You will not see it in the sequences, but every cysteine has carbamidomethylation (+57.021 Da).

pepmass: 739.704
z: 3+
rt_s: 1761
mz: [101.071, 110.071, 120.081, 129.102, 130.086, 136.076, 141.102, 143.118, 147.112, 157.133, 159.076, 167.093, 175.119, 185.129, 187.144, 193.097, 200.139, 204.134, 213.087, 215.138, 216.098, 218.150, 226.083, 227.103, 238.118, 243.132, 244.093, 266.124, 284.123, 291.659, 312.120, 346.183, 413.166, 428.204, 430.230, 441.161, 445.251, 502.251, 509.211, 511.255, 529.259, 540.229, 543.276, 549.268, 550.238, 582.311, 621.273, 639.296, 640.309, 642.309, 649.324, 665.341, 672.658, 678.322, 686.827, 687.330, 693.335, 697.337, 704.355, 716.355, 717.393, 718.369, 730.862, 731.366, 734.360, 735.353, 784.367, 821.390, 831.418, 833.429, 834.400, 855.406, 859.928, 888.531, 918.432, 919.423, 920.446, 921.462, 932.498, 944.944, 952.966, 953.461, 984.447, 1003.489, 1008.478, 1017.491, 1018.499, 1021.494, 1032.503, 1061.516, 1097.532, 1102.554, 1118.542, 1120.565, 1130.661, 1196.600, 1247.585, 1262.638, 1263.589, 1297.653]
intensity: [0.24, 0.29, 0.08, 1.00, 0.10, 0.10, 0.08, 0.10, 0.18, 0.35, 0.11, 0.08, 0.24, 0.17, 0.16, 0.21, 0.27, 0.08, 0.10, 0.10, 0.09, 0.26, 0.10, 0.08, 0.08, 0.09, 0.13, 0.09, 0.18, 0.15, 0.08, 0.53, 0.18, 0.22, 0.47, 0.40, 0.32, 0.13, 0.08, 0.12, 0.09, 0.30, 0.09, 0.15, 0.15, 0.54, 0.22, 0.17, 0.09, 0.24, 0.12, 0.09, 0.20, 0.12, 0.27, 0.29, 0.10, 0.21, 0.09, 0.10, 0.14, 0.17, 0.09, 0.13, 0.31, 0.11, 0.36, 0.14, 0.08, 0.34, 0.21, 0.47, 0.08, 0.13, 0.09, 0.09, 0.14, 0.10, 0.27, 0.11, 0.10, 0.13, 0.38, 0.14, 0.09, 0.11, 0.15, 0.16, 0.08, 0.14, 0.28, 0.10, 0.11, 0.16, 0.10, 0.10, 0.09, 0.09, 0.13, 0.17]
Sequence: none found

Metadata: The sample material stems from Equus caballus. Recorded for this sample: material: embryo (conceptus). The digesting enzyme was trypsin. Acquisition details: instrument Q Exactive HF, fragmentation HCD.